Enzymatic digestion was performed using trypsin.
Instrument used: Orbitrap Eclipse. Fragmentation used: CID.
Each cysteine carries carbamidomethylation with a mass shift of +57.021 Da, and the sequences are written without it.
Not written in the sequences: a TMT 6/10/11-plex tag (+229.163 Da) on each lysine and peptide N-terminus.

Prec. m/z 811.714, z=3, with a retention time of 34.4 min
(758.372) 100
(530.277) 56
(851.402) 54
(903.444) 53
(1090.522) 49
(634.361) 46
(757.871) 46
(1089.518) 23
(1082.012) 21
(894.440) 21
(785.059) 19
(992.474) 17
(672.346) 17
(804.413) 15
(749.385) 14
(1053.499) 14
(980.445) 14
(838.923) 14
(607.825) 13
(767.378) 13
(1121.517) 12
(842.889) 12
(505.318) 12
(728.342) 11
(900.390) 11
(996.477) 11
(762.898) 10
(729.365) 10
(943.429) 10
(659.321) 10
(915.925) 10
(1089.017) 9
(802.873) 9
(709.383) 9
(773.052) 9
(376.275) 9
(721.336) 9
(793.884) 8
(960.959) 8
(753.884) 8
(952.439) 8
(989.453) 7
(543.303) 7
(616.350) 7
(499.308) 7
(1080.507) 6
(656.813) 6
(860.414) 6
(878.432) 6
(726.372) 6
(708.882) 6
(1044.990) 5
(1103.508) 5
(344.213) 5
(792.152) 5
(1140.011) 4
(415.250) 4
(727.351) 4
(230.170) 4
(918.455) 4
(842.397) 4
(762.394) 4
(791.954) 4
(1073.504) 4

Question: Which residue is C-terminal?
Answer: K = lysine.

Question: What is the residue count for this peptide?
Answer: Residues: 14.

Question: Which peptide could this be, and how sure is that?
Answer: NADES[+79.9663]KEENEDEEK
Match confidence: confident, 99%
Next best: -

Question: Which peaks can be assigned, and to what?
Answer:
m/z 230.170: whole tag
m/z 344.213: b1
m/z 376.275: y1
m/z 415.250: b2
m/z 505.318: y2
m/z 530.277: b3
m/z 543.303: b6-H3PO4++
m/z 607.825: b7-H3PO4++
m/z 616.350: y3-H2O
m/z 634.361: y3
m/z 656.813: b7++
m/z 659.321: b4
m/z 672.346: b8-H3PO4++
m/z 721.336: b8++
m/z 728.342: b5-H3PO4
m/z 729.365: b9-H3PO4++
m/z 749.385: y4
m/z 793.884: b10-H3PO4++
m/z 804.413: y9++
m/z 838.923: y10-H3PO4++
m/z 851.402: b11-H3PO4++
m/z 860.414: y5-H2O
m/z 878.432: y5
m/z 900.390: b11++
m/z 903.444: y11-H3PO4++
m/z 915.925: b12-H3PO4++
m/z 943.429: y11-H2O++
m/z 952.439: y11++
m/z 960.959: y12-H3PO4++
m/z 980.445: b13-H3PO4++
m/z 992.474: y6
m/z 996.477: y13-H3PO4++
m/z 1103.508: y7-H2O
m/z 1121.517: y7

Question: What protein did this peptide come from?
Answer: Heat shock protein 90 (PF3D7_0708400, Q8IC05), residues 248 to 261.

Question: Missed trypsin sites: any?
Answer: 1 skipped, after K6.

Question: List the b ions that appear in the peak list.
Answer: b1, b2, b3, b4, b7, b8 and b11.